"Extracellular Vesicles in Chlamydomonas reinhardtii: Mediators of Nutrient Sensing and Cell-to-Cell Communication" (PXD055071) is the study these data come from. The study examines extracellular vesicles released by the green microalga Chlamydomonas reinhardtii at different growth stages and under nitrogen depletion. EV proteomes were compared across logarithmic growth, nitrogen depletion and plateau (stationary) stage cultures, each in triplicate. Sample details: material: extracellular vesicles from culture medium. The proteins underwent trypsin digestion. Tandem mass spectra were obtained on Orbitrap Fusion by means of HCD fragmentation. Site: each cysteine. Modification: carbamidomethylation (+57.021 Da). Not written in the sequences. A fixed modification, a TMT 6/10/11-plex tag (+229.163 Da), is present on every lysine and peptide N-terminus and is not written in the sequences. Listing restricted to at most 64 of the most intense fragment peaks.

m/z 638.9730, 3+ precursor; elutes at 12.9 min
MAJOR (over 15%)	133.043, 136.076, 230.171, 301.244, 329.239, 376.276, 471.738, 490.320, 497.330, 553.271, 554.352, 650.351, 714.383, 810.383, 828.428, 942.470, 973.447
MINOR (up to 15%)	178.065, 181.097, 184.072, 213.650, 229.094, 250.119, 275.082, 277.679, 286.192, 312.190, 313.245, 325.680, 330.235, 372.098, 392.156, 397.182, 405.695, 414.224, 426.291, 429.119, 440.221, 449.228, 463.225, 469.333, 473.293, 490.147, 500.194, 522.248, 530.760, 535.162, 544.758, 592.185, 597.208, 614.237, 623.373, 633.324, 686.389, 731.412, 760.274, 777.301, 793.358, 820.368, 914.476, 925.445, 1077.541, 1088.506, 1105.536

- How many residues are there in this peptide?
  The peptide is 12 residues long.

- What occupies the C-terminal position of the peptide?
  Lysine, symbol K.

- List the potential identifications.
  VPAGCNNYCCNK
Match confidence: 99%
Also possible: none

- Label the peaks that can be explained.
  650.351	y3
810.383	y4
329.239	b1
490.320	y2
554.352	b4
497.330	b3
230.171	cleaved tag
136.076	Y immonium
714.383	b5
942.470	b7
376.276	y1
133.043	C(cam) immonium
828.428	b6
301.244	a1
973.447	y5
633.324	y3-NH3
686.389	a5
793.358	y4-NH3
405.695	y4^2
614.237	internal PAGCNN
473.293	y2-NH3
1105.536	b8
925.445	b7-NH3
914.476	a7
500.194	internal PAGCN
469.333	a3
275.082	internal CN
229.094	internal NN
325.680	y3^2
397.182	y4-NH3^2
1077.541	a8
1088.506	b8-NH3
426.291	b2
392.156	internal NNY

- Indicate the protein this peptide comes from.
  Pherophorin domain-containing protein (CHLRE_17g717850v5, A0A2K3CQ34), residues 67 to 78 (shared; other genes: 1).

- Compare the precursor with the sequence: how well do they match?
  The mass error is +1.0 ppm, as the calculated m/z is 638.9723.